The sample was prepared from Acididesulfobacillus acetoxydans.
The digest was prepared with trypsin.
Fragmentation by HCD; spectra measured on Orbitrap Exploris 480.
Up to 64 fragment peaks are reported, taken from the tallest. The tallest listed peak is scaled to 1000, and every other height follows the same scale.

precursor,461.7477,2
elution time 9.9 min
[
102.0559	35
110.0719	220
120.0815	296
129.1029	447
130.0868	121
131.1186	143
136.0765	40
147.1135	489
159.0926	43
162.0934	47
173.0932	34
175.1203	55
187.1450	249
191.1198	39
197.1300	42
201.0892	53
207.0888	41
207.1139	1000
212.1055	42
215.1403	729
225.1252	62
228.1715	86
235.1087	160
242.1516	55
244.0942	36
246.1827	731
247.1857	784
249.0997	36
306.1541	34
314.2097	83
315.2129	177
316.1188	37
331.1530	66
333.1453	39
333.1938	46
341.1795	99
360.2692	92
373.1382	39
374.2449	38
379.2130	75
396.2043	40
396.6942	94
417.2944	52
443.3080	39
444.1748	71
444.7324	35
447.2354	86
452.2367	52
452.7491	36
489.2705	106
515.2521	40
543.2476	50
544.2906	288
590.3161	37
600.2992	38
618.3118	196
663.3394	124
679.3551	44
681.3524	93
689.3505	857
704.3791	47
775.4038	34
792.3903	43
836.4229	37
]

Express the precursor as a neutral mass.
The expression (m/z − 1.00728) × 2 evaluates to 921.481 Da.

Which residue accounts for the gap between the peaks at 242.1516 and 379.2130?
The gap equals 137.0614 and corresponds to histidine (H), which has a residue mass of 137.0589.

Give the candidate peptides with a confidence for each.
* LQHPNWK | fairly confident

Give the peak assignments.
110.07 -> H immonium; 129.10 -> y1-H2O; 130.09 -> y1-NH3; 147.11 -> y1; 159.09 -> W immonium; 225.13 -> b2-NH3; 242.15 -> b2; 333.19 -> y2; 341.18 -> y5^2; 379.21 -> b3; 396.69 -> y6-NH3^2; 447.24 -> y3; 452.75 -> p-H2O^2; 544.29 -> y4; 590.32 -> b5; 681.35 -> y5; 792.39 -> y6-NH3

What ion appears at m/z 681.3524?
m/z 681.3524 is assigned as y5, that is, the last 5 residues (HPNWK), charge 1+.

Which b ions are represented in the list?
b2, b3 and b5.

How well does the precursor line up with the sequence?
By calculation the m/z is 461.7483, which means an error of -1.3 ppm.